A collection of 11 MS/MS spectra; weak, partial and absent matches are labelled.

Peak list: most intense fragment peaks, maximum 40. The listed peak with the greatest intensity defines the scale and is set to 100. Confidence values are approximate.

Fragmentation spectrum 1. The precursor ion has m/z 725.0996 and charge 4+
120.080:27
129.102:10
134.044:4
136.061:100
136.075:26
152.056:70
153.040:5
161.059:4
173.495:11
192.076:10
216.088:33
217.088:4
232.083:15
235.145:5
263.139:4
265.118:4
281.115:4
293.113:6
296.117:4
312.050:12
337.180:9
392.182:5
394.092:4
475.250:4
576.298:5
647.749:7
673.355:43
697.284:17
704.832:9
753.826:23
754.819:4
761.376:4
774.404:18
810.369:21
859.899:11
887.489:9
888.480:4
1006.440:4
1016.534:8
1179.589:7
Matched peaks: 475.250 y4; 576.298 y5; 673.355 y6; 337.180 y6++; 774.404 y7; 887.489 y8; 1016.534 y9; 1179.589 y10; 129.102 b2++; 647.749 b11++; 697.284 b12++; 753.826 b13++; 810.369 b14++; 859.899 b15++; 704.832 b13-H3PO4++; 761.376 b14-H3PO4++; 235.145 int VY-CO; 263.139 int VY; 265.118 int YE-CO; 293.113 int YE; 392.182 int VYE; 136.075 imm Y; 888.480 y8 isotope
Proposed sequence: KKPEDS[Phospho]PSDDDVLIVYELTPTAEQK
Estimated probability: 0.80
Not ruled out: KKPEDSPS[Phospho]DDDVLIVYELTPTAEQK (confidence 0.20)
Positional isomers that this scan does not fully resolve.

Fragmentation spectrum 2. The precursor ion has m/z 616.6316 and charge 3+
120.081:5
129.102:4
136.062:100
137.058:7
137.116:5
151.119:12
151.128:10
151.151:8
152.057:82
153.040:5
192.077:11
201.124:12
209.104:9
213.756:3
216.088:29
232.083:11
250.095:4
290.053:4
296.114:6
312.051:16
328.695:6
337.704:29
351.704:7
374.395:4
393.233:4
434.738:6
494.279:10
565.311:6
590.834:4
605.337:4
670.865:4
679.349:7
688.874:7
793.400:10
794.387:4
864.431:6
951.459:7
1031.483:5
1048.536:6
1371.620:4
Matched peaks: 393.233 y3; 494.279 y4; 565.311 y5; 679.349 y6; 793.400 y7; 864.431 y8; 951.459 y9; 1048.536 y10; 209.104 b2; 1031.483 y10-NH3; 605.337 b6-H3PO4; 351.704 b7-H3PO4++; 120.081 imm F
Proposed sequence: AHTLLS[Phospho]PPSANNATFAR
Estimated probability: 0.95

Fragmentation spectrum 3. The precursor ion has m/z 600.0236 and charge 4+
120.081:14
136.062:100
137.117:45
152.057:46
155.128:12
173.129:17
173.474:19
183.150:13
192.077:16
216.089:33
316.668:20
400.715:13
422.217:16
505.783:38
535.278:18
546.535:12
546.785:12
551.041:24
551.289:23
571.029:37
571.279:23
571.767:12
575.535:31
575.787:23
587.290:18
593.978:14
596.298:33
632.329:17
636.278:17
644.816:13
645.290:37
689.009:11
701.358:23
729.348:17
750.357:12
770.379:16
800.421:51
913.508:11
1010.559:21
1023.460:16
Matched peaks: nothing assigned
Proposed sequence: no peptide assigned

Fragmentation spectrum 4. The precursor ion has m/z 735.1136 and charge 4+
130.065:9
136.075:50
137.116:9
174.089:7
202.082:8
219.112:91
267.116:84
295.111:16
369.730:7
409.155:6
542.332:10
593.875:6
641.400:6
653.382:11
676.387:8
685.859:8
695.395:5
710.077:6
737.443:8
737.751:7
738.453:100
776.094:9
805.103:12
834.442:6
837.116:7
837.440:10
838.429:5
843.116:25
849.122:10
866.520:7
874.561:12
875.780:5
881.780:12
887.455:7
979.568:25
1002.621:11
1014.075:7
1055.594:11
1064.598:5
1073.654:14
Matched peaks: 542.332 y4; 641.400 y5; 738.453 y6; 369.730 y6++; 874.561 y7; 1002.621 y8; 1073.654 y9; 593.875 y10++; 866.520 y14++; 979.568 y16++; 653.382 y16+++; 881.780 y22+++; 295.111 b2; 409.155 b3; 1014.075 y17-H3PO4++; 1064.598 y18-H3PO4++; 267.116 a2; 174.089 int NS-CO; 202.082 int NS; 136.075 imm Y
Proposed sequence: YMNSDTTS[Phospho]PELR[Label:13C(6)15N(4)]EHLAQK[Label:13C(6)15N(2)]PVFLPR[Label:13C(6)15N(4)]
Estimated probability: 0.95

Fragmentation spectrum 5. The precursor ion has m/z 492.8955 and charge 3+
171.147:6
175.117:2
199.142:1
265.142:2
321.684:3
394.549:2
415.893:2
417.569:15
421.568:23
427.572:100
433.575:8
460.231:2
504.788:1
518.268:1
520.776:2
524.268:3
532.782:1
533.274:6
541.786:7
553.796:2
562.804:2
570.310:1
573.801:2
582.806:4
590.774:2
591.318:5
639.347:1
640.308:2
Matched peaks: nothing assigned
Proposed sequence: no confident match

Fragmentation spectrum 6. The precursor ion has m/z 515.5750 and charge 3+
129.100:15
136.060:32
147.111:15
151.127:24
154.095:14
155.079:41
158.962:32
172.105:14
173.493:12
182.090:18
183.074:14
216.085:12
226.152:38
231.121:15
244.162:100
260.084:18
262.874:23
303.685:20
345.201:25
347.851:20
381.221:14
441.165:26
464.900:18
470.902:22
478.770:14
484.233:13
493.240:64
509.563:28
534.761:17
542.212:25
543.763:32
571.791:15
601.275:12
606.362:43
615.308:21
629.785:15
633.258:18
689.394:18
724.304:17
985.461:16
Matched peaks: 147.111 y1; 244.162 y2; 381.221 y3; 606.362 y5; 303.685 y5++; 493.240 y8++; 543.763 y9++; 601.275 y10++; 629.785 y11++; 129.100 y1-H2O; 226.152 y2-H2O; 689.394 y6-H3PO4; 345.201 y6-H3PO4++; 484.233 y8-H2O++; 534.761 y9-H2O++; 182.090 b2-H2O; 183.074 b2-NH3; 441.165 b5-H2O; 542.212 b6-H2O; 172.105 a2; 509.563 prec-H2O+++; 260.084 int SGD
Proposed sequence: QASGDTPTT[Phospho]PKHPK
Estimated probability: 0.95

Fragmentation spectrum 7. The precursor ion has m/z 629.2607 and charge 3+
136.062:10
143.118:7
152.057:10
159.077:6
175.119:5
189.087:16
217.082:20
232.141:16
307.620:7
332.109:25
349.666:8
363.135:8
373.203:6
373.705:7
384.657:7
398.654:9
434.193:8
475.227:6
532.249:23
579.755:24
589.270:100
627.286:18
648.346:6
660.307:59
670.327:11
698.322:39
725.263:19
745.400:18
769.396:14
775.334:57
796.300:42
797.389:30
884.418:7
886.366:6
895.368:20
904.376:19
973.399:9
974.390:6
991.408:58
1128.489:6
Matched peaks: 175.119 y1; 232.141 y2; 475.227 y4; 532.249 y5; 589.270 y6; 660.307 y7; 775.334 y8; 904.376 y9; 991.408 y10; 725.263 b6; 363.135 b6++; 796.300 b7; 398.654 b7++; 895.368 b8; 886.366 y9-H2O; 973.399 y10-H2O; 974.390 y10-NH3; 627.286 b6-H3PO4; 698.322 b7-H3PO4; 349.666 b7-H3PO4++; 797.389 b8-H3PO4; 884.418 b9-H3PO4; 1128.489 b11-H3PO4; 189.087 int SE-CO; 217.082 int SE; 332.109 int SED
Proposed sequence: S[Phospho]DSRAQAVSEDAGGNEGR
Estimated probability: 0.55
Not ruled out: SDS[Phospho]RAQAVSEDAGGNEGR (confidence 0.45)
Positional isomers that this scan does not fully resolve.

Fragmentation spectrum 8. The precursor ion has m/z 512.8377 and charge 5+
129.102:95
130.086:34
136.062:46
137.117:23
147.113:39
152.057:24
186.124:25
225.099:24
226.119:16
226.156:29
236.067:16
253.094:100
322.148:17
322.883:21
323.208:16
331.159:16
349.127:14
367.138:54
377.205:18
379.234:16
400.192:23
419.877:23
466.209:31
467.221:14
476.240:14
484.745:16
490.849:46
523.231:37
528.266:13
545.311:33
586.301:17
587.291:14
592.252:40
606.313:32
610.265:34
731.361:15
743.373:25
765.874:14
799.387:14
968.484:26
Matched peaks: 147.113 y1; 377.205 y3; 606.313 y5; 743.373 y6; 968.484 y8; 484.745 y8++; 528.266 y9++; 731.361 y13++; 253.094 b2; 367.138 b3; 466.209 b4; 523.231 b5; 610.265 b6; 129.102 y1-H2O; 130.086 y1-NH3; 765.874 y14-H3PO4++; 349.127 b3-H2O; 592.252 b6-H2O; 225.099 a2; 226.119 int PQ; 226.156 int PK; 323.208 int PPK; 331.159 int TQT
Proposed sequence: DHNVGSPPKS[Phospho]PTHASPQHTQTEK
Estimated probability: 0.90
Not ruled out: DHNVGSPPKSPTHAS[Phospho]PQHTQTEK (confidence 0.05)
Positional isomers that this scan does not fully resolve.

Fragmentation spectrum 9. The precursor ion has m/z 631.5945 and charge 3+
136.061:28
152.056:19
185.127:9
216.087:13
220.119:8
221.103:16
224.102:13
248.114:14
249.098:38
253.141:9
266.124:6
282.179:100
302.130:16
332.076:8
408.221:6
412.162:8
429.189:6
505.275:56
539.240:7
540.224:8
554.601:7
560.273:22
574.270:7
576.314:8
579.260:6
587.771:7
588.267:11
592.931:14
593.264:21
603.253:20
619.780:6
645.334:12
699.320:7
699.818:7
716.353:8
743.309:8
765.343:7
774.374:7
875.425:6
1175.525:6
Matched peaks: 185.127 y1; 282.179 y2; 603.253 y5; 302.130 y5++; 266.124 b2; 429.189 b3; 216.087 y3-H2O++; 408.221 y4-H3PO4; 505.275 y5-H3PO4; 253.141 y5-H3PO4++; 576.314 y6-H3PO4; 743.309 y7-H3PO4; 619.780 y11-H3PO4++; 765.343 y13-H3PO4++; 248.114 b2-H2O; 249.098 b2-NH3; 412.162 b3-NH3; 539.240 b4-H2O; 540.224 b4-NH3
Proposed sequence: QHYQK[Label:13C(6)15N(2)]ETES[Phospho]APGS[Phospho]PR[Label:13C(6)15N(4)]
Estimated probability: 0.95

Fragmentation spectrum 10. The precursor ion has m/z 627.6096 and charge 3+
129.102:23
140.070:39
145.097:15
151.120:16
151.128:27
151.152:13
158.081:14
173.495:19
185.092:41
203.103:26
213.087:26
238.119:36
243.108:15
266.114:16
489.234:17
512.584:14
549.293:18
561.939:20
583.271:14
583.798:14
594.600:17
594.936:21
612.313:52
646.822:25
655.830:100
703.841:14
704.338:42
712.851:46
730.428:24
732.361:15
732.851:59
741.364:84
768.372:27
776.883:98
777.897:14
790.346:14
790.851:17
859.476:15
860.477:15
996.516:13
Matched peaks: 730.428 y6; 859.476 y7; 996.516 y8; 549.293 y9++; 790.346 y14++; 129.102 y1-H2O; 583.798 y10-H3PO4++; 612.313 y11-H3PO4++; 655.830 y12-H3PO4++; 712.851 y13-H3PO4++; 741.364 y14-H3PO4++; 776.883 y15-H3PO4++; 213.087 b2-H2O; 203.103 a2; 594.936 prec-H3PO4+++; 243.108 int AGN; 790.851 y14++ isotope; 860.477 y7 isotope
Proposed sequence: ETAGNSGS[Phospho]THEGREQLK
Estimated probability: 0.90

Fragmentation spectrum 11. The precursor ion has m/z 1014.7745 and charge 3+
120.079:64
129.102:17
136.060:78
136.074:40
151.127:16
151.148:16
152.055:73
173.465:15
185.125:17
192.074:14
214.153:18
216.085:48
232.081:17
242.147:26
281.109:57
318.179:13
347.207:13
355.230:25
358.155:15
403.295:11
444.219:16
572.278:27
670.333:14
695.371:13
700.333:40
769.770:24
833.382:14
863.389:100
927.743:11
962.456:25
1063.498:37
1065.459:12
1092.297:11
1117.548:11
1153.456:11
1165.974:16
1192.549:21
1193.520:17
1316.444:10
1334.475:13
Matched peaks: 185.125 y1; 444.219 y3; 572.278 y4; 700.333 y5; 863.389 y6; 962.456 y7; 1063.498 y8; 670.333 y10++; 1165.974 y18++; 242.147 b2; 355.230 b3; 1192.549 b10; 695.371 b6-NH3; 1117.548 b9-H2O; 214.153 a2; 358.155 int IED; 120.079 imm F; 136.074 imm Y
Proposed sequence: QLIIEDPYYGNDS[Phospho]DFETVYQQC[Carbamidomethyl]VR[Label:13C(6)15N(4)]
Estimated probability: 0.85
Not ruled out: QLIIEDPY[Phospho]YGNDSDFETVYQQC[Carbamidomethyl]VR[Label:13C(6)15N(4)] (confidence 0.05); QLIIEDPYY[Phospho]GNDSDFETVYQQC[Carbamidomethyl]VR[Label:13C(6)15N(4)] (confidence 0.05)
Positional isomers that this scan does not fully resolve.

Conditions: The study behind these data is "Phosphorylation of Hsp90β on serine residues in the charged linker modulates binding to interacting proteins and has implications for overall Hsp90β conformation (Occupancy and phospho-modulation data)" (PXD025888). Species of origin: Homo sapiens. Hsp90β immunopurified, SDS-PAGE, trypsin/LysC digestion, SILAC heavy reference mixed 1:1; or miST digestion with TiO2 phosphopeptide enrichment. Orbitrap Fusion, nanoLC C18, PRM or DDA. Acquisition was done on Orbitrap Fusion.